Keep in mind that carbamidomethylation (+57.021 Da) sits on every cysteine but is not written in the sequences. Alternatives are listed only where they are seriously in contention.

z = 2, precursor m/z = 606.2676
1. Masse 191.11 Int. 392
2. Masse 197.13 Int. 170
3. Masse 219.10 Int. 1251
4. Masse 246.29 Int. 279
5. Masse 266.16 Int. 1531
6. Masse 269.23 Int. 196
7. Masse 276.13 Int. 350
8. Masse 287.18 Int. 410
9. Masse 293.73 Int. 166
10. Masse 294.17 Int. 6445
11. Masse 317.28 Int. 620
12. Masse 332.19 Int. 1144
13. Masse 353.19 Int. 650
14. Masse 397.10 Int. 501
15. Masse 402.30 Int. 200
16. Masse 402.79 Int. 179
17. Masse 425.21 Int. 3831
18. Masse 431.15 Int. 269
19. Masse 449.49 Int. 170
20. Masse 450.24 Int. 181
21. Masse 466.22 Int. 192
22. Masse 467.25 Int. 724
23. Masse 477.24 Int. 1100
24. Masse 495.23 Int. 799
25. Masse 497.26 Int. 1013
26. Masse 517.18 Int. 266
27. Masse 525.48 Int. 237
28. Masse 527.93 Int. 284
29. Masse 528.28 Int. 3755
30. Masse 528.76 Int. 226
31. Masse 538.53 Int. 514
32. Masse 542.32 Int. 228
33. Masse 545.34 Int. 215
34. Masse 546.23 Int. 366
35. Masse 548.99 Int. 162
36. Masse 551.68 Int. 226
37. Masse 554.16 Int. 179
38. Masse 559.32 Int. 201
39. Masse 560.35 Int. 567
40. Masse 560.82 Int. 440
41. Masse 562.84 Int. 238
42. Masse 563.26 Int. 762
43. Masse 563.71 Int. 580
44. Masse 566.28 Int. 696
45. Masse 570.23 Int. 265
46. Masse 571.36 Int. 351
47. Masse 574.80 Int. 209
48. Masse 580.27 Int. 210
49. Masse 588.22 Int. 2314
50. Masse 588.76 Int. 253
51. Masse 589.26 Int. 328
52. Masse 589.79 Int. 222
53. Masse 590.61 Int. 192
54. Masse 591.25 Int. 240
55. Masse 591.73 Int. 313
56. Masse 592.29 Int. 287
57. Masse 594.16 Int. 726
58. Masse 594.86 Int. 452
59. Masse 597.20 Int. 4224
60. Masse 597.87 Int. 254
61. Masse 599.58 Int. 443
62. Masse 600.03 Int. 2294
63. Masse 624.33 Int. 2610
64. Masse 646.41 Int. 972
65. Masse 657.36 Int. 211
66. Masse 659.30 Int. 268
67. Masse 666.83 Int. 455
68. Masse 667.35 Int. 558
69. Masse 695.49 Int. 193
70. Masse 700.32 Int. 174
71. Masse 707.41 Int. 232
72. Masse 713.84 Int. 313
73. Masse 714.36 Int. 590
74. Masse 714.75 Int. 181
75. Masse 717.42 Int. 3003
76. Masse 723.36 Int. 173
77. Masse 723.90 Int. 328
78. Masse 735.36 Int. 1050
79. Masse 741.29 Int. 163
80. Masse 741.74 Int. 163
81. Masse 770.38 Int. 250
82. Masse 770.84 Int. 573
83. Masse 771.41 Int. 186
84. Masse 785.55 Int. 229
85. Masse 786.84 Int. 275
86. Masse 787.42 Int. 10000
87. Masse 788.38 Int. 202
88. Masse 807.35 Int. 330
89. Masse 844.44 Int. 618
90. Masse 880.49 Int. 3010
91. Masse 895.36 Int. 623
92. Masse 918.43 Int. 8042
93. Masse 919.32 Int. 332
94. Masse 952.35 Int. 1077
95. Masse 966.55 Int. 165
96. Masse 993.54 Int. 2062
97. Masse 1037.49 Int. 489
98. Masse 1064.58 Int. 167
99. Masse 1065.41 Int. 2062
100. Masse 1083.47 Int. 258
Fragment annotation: y3 +GLK = 317.28 | y4 +C = 477.24 | y5 +F = 624.33 | y6 +Y = 787.42 | y7 +M = 918.43 | y8 2+ +H = 528.28 | b3 +[Formyl]-GAH = 294.17 | b4 +M = 425.21 | b5 +Y = 588.22 | b6 +F = 735.36 | b7 +C = 895.36 | b8 +G = 952.35 | b9 +L = 1065.41 | y6-NH3 = 770.38 | b3-H2O = 276.13 | b5-H2O = 570.23 | a3 = 266.16 | a4 = 397.10 | precursor-H2O 2+ = 597.20 | y6 M+1 = 788.38 | y7 M+1 = 919.32
Best match: [Formyl]-GAHMYFCGLK
Certainty: good, 85%
Modifications: formylation on the N-terminus
Chemical formula: C54H78N14O14S2
Monoisotopic mass: 1210.5263 Da
Matched intensity: 57%
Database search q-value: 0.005
Observed mass: 1210.521 Da
Stretches of unproven order: G1-A2

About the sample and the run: The specimen is from Prymnesium parvum. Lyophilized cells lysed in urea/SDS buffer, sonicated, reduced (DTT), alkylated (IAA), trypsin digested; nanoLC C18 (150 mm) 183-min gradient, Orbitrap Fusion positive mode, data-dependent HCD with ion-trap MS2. Recorded for this sample: strain: 12B1; material: lyophilized cell pellet; extract: tryptic peptides (urea/SDS lysate). Protease for the digest: trypsin. These are CID spectra acquired on Orbitrap Fusion. Low-resolution MS/MS; allow 0.5 m/z on fragment masses.